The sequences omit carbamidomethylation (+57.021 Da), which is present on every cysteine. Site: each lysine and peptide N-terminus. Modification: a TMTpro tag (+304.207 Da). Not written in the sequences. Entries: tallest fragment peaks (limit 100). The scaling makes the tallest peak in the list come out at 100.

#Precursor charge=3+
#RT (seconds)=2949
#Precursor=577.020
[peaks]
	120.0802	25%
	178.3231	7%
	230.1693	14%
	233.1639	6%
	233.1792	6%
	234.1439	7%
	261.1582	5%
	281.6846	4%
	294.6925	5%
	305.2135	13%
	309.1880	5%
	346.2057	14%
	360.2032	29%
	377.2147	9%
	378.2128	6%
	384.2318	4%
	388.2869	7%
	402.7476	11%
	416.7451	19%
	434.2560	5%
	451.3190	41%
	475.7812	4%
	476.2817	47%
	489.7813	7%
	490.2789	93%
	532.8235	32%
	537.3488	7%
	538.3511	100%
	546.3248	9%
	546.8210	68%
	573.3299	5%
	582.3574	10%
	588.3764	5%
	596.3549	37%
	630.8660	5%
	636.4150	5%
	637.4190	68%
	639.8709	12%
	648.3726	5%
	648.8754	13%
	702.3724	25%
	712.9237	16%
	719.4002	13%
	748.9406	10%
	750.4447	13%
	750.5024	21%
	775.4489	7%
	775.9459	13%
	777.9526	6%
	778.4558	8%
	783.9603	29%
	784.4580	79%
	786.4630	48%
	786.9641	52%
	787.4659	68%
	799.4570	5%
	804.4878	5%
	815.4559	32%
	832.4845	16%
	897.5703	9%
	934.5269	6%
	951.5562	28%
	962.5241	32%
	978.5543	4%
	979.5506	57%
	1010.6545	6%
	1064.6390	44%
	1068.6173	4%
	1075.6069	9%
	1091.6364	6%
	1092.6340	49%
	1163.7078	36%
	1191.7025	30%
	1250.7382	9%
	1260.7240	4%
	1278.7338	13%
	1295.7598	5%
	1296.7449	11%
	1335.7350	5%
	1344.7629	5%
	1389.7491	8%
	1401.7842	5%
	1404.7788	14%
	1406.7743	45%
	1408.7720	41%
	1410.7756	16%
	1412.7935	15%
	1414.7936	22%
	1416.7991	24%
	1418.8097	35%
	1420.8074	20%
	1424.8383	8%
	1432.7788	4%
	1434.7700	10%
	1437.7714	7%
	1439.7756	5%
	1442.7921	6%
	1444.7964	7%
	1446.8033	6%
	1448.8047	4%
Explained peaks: y1 +K (451.32); y2 +S (538.35); y3 +V (637.42); y4 +I (750.50); y5 +F (897.57); y6 +L (1010.65); b3 +REE (719.40); b3++ (360.20); b4 +L (832.48); b4++ (416.75); b5 +F (979.55); b5++ (490.28); b6 +I (1092.63); b6++ (546.82); b7 +V (1191.70); b7++ (596.35); b8 +S (1278.73); b8++ (639.87); y8-H2O (1250.74); b2-NH3 (573.33); b3-NH3 (702.37); b4-NH3 (815.46); b5-NH3 (962.52); b6-NH3 (1075.61); b8-H2O (1260.72); b8-H2O++ (630.87); a4 (804.49); a5 (951.56); a6 (1064.64); a7 (1163.71); internal-LF-CO (233.16); internal-LF (261.16); Imm-F (120.08); whole tag (305.21)
Top candidate: REELFIVSK
Probability: 0.99
PTMs: only the fixed ones
Molecular formula: C67[13C]14H135N15[15N]4O21
Monoisotopic mass: 1728.0431 Da
Intensity explained: 50%
Bonds covered: 6 of 8
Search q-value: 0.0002
Protein: Aldo-keto reductase family 1 member B1 (AKR1B1, P15121)
Protein positions: 70-78

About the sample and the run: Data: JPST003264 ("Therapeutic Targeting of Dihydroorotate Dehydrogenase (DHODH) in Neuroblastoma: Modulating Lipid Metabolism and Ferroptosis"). Organism(s): Homo sapiens. The study tests whether the multi-kinase inhibitor Regorafenib acts through DHODH inhibition in neuroblastoma. Proteomes of SK-N-BE(2)C cells treated with Regorafenib or DMSO were compared with DHODH shRNA knockdown and LacZ control cells, three biological replicates each. All samples were multiplexed in one TMTpro 18-plex set and fractionated. Sample details: strain: SK-N-BE(2)C; material: cells; medium: DMEM with 10% fetal bovine serum; mixed conditions: Regorafenib vs DMSO vehicle, DHODH shRNA knockdown vs LacZ control; fraction: fraction 7. Proteolysis: trypsin. Fragmentation was carried out by HCD, with Orbitrap Fusion Lumos as the instrument.